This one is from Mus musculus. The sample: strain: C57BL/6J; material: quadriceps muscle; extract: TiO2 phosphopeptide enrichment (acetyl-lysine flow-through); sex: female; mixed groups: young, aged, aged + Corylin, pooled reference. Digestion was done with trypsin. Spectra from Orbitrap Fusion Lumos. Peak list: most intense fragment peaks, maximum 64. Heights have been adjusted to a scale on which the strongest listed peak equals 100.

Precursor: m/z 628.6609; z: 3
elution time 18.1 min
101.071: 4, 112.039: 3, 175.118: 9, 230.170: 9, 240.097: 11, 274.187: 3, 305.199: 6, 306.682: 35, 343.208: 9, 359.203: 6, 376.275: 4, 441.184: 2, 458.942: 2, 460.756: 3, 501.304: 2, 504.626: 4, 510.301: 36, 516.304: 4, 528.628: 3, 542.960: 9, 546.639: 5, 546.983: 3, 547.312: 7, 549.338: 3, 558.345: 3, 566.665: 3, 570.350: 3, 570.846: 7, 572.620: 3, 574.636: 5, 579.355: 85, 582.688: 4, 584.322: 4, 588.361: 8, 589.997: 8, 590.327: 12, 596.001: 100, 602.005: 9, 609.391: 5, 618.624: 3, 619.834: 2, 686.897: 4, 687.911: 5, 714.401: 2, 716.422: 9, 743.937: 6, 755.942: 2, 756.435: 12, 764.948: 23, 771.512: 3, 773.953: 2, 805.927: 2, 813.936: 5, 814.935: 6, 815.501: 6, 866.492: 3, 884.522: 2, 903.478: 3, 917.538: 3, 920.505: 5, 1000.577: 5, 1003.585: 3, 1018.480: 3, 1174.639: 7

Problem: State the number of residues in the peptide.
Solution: The peptide has 15 residues.

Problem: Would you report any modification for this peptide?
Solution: Yes, the peptide bears acetylation on the N-terminus, a TMT 6/10/11-plex tag on K6 and phosphorylation on S10.

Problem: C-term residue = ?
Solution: It is arginine (R).

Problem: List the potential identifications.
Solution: [Acetyl]-SQPGPK[TMT6plex]PAAS[Phospho]PRPSR
Probability correct: 99%

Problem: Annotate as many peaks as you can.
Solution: {"precursor-H3PO4(3+)": 596.001, "y5(2+)": 306.682, "y13-H3PO4(2+)": 764.948, "b2-H2O": 240.097, "y12-H3PO4(2+)": 716.422, "y13(3+)": 542.960, "y1": 175.118, "cleaved tag": 230.170, "b10-H3PO4": 1174.639, "y3": 359.203, "PGPK[TMT6plex] internal": 609.391, "y13(2+)": 813.936, "y9-H3PO4": 920.505, "y11-H3PO4(2+)": 687.911, "Q immonium": 101.071, "y9-H3PO4(2+)": 460.756, "b6": 866.492, "y9": 1018.480, "b12-H3PO4(2+)": 714.401}